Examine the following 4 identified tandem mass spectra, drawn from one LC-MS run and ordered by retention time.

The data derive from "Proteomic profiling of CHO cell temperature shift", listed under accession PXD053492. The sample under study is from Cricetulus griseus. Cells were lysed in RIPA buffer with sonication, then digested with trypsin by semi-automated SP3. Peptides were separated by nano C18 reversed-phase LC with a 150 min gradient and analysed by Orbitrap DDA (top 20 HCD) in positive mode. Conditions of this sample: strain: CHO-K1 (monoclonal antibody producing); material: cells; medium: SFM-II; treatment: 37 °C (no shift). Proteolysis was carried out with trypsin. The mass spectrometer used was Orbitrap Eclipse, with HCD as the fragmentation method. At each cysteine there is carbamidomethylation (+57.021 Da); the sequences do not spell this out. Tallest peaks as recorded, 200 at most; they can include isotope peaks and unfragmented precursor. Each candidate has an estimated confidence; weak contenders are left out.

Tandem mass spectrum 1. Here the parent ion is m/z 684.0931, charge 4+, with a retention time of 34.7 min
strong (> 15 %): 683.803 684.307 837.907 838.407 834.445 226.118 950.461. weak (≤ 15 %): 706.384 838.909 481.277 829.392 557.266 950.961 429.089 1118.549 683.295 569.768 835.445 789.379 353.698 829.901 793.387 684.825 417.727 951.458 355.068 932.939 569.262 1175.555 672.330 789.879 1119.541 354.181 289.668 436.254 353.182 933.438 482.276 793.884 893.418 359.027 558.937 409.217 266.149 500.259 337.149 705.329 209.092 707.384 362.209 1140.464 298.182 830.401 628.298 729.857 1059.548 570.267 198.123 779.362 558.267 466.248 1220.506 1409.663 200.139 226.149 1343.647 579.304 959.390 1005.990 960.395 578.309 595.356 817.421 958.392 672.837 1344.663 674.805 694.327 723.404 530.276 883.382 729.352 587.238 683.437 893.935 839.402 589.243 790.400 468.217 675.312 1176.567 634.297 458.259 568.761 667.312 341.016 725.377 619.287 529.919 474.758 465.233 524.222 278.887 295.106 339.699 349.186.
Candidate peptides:
1. KPPSAPQQPQPPAPHPQQQHPQNQA [0.99]
Monoisotopic mass: 2732.3531 Da
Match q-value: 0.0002
Measured neutral mass: 2732.343 Da
Annotated peaks: internal PQ-CO at 198.123 | internal PQ at 226.118 | internal PPA at 266.149 | b6++ at 289.668 | internal PPSA at 353.182 | b7++ at 353.698 | b8-NH3++ at 409.217 | b8++ at 417.727 | b9++ at 466.248 | internal PQNQ at 468.217 | b5 at 481.277 | b5 iso1 at 482.276 | internal PPAPH at 500.259 | b10++ at 530.276 | y5 at 557.266 | y5 iso1 at 558.267 | y15+++ at 558.937 | y6 at 694.327 | y12++ at 705.329 | b7 at 706.384 | b7 iso1 at 707.384 | y14++ at 789.379 | y14++ iso1 at 789.879 | b8-NH3 at 817.421 | y15-NH3++ at 829.392 | y15-NH3++ iso1 at 829.901 | y15-NH3++ iso2 at 830.401 | b8 at 834.445 | b8 iso1 at 835.445 | y15++ at 837.907 | y15++ iso1 at 838.407 | y15++ iso2 at 838.909 | y16-NH3++ at 893.418 | y17++ at 950.461 | y17++ iso1 at 950.961 | y17++ iso2 at 951.458 | y18-NH3++ at 1005.990 | b10 at 1059.548 | y20-NH3++ at 1118.549 | y10 at 1175.555 | y10 iso1 at 1176.567 | y12 at 1409.663

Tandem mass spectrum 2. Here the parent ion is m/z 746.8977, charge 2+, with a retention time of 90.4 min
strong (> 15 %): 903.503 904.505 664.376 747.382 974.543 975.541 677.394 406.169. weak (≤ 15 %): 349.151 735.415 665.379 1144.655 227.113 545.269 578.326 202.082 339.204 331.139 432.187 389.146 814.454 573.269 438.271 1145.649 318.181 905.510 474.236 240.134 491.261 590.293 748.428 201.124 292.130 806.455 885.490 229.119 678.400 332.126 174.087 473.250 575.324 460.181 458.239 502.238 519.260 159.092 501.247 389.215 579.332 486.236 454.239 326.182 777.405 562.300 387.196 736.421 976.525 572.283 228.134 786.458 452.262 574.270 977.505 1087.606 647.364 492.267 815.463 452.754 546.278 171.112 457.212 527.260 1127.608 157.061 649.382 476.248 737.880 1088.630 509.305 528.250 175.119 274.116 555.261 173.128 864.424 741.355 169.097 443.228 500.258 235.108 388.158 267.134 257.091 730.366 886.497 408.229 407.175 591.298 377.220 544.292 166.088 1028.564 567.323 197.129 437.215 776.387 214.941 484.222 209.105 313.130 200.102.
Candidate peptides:
1. NSFGLAPAAPLQVHA [0.99]
Monoisotopic mass: 1491.7834 Da
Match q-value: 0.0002
Measured neutral mass: 1491.781 Da
Annotated peaks: internal AP at 169.097 | internal GL at 171.112 | a2 at 174.087 | b2 at 202.082 | y2-H2O at 209.105 | y2 at 227.113 | internal QV at 228.134 | internal SF at 235.108 | internal APA at 240.134 | internal SFG-H2O at 274.116 | internal SFG at 292.130 | internal FGL at 318.181 | y3 at 326.182 | b3-H2O at 331.139 | b3-NH3 at 332.126 | internal PLQ at 339.204 | b3 at 349.151 | b4-H2O at 388.158 | b4-NH3 at 389.146 | b4 at 406.169 | b4 iso1 at 407.175 | y4-NH3 at 437.215 | internal PLQV at 438.271 | y9++ at 452.262 | y4 at 454.239 | a5 at 491.261 | a5 iso1 at 492.267 | b5-H2O at 501.247 | b5-NH3 at 502.238 | b5 at 519.260 | a6 at 562.300 | y5 at 567.323 | b6-H2O at 572.283 | b6-NH3 at 573.269 | b6-NH3 iso1 at 574.270 | internal PAAPLQ at 578.326 | internal PAAPLQ iso1 at 579.332 | b6 at 590.293 | b6 iso1 at 591.298 | y6 at 664.376 | y6 iso1 at 665.379 | y7 at 735.415 | y7 iso1 at 736.421 | prec-H2O++ at 737.880 | b8-NH3 at 741.355 | y8 at 806.455 | y9 at 903.503 | y9 iso1 at 904.505 | y9 iso2 at 905.510 | y10 at 974.543 | y10 iso1 at 975.541 | y12-NH3 at 1127.608 | y12 at 1144.655 | y12 iso1 at 1145.649

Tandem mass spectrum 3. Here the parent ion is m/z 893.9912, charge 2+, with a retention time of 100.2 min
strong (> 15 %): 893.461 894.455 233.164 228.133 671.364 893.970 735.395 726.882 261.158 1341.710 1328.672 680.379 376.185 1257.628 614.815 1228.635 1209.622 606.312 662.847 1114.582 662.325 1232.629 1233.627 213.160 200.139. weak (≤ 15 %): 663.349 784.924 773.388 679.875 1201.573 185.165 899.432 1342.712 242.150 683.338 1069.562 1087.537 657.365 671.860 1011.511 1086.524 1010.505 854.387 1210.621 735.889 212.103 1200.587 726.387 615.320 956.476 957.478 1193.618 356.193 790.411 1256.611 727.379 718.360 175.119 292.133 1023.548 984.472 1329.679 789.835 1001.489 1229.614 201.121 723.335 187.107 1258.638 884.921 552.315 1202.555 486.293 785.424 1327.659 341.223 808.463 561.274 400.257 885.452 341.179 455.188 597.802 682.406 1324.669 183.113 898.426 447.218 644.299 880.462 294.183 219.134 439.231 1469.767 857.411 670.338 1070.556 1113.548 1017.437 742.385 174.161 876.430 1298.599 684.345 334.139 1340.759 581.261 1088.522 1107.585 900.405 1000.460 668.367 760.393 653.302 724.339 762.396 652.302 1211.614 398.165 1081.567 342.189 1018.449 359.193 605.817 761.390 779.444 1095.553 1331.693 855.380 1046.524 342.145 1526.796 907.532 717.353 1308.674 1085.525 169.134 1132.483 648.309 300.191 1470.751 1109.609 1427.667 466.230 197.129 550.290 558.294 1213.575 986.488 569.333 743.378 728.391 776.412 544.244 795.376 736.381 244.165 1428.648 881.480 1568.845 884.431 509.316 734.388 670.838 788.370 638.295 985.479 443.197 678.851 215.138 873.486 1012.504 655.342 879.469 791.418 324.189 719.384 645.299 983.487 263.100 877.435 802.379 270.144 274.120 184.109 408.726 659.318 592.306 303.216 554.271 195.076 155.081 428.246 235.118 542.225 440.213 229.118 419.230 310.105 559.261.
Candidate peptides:
1. IFDANTKPNLNLQVLS [0.99]
Monoisotopic mass: 1785.9625 Da
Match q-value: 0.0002
Measured neutral mass: 1785.968 Da
Annotated peaks: y2-H2O at 201.121 | y2 at 219.134 | a2 at 233.164 | b2 at 261.158 | y3-H2O at 300.191 | internal FDA at 334.139 | internal NLQ at 356.193 | b3 at 376.185 | a4 at 419.230 | y4-H2O at 428.246 | internal PNLN at 439.231 | b4 at 447.218 | b5-NH3 at 544.244 | internal PNLNL at 552.315 | b5 at 561.274 | b11-H2O++ at 605.817 | b11-NH3++ at 606.312 | b11++ at 614.815 | b11++ iso1 at 615.320 | b6-H2O at 644.299 | b6-H2O iso1 at 645.299 | b6 at 662.325 | b12-NH3++ at 662.847 | b12-NH3++ iso1 at 663.349 | b12++ at 671.364 | b12++ iso1 at 671.860 | b13-H2O++ at 726.387 | b13-NH3++ at 726.882 | b13-NH3++ iso1 at 727.379 | b13++ at 735.395 | b7-NH3 at 773.388 | b14-NH3++ at 776.412 | b14++ at 784.924 | b14++ iso1 at 785.424 | b7 at 790.411 | b7 iso1 at 791.418 | b9-H2O at 983.487 | b9-NH3 at 984.472 | b9-NH3 iso1 at 985.479 | b9-NH3 iso2 at 986.488 | b9 at 1001.489 | b10 at 1114.582 | b11 at 1228.635 | b12-NH3 at 1324.669 | y12 at 1340.759 | b12 at 1341.710 | b12 iso1 at 1342.712 | b13 at 1469.767 | y14 at 1526.796 | b14 at 1568.845

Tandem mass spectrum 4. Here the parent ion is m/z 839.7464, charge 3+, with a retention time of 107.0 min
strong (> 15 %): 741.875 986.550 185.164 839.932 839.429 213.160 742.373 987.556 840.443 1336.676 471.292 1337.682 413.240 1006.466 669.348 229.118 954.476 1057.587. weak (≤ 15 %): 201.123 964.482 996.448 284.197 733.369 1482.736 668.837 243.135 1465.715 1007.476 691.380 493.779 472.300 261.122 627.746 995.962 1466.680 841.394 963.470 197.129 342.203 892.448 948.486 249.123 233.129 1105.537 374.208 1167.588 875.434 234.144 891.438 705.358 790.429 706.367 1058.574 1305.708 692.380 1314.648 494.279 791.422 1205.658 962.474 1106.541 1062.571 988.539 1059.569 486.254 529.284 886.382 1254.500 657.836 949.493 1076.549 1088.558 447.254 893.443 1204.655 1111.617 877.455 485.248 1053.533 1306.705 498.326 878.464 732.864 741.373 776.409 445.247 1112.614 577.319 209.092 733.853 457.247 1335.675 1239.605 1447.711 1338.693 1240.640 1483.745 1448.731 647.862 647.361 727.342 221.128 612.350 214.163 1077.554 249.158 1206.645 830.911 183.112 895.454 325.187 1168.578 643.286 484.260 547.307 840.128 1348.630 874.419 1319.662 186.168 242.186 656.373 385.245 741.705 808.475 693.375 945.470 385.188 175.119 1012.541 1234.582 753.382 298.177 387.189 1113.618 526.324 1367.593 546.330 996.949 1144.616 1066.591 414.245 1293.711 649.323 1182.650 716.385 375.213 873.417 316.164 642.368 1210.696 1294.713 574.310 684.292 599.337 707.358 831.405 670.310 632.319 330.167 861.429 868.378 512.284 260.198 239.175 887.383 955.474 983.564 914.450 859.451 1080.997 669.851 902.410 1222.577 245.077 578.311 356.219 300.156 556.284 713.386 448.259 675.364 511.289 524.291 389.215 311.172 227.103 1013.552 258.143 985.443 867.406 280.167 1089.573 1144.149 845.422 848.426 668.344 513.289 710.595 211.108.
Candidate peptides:
1. GLIEIPSLSEENEVDDTEVNVSK at M+1 [0.85]
2. something else [0.15]
Monoisotopic mass: 2515.2177 Da
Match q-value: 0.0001
Measured neutral mass: 2516.217 Da (M+1 peak)
Annotated peaks: y2 at 234.144 | b3 at 284.197 | a4 at 385.245 | b4 at 413.240 | b4 iso1 at 414.245 | y4 at 447.254 | y4 iso1 at 448.259 | a5 at 498.326 | b5 at 526.324 | y5 at 546.330 | y6 at 675.364 | y7 at 776.409 | y8-H2O at 873.417 | y8-NH3 at 874.419 | y8 at 891.438 | y8 iso1 at 892.448 | y8 iso2 at 893.443 | y18++ at 995.962 | y9 at 1006.466 | y9 iso1 at 1007.476 | y10 at 1105.537 | y10 iso1 at 1106.541 | y11 at 1234.582 | y12 at 1348.630